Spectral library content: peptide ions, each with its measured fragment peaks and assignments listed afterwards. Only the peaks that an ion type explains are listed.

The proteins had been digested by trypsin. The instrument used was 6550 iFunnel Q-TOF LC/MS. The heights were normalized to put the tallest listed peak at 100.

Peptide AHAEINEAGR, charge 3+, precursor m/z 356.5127
(84.045 22) "immonium E-H2O",
(86.097 100) "immonium L/I",
(87.056 27) "immonium N",
(102.055 29) "immonium E",
(110.072 23) "immonium H",
(112.086 10) "immonium R-NH3",
(158.094 16) "y1-NH3",
(175.118 17) "y1",
(205.096 7) "b4^2",
(209.104 40) "b2",
(215.115 26) "y2-NH3",
(232.141 58) "y2",
(280.139 18) "b3",
(303.179 41) "y3",
(409.184 24) "b4",
(432.221 16) "y4"
Confidence in the match: 0.99

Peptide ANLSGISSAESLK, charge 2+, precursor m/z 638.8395
(86.096 93) "immonium L/I",
(87.055 16) "immonium N",
(102.056 7) "immonium E",
(129.102 8) "y1-H2O",
(147.112 15) "y1",
(158.094 13) "a2",
(169.061 14) "b2-NH3",
(173.128 10) "int LS-CO",
(186.088 100) "b2",
(201.121 18) "int LS",
(228.133 9) "int NL",
(258.145 11) "int LSG",
(260.197 6) "y2",
(299.168 10) "b3",
(347.226 8) "y3",
(443.230 8) "b5",
(721.372 32) "y7",
(891.476 24) "y9",
(978.511 31) "y10",
(1091.589 7) "y11"
Confidence in the match: 0.99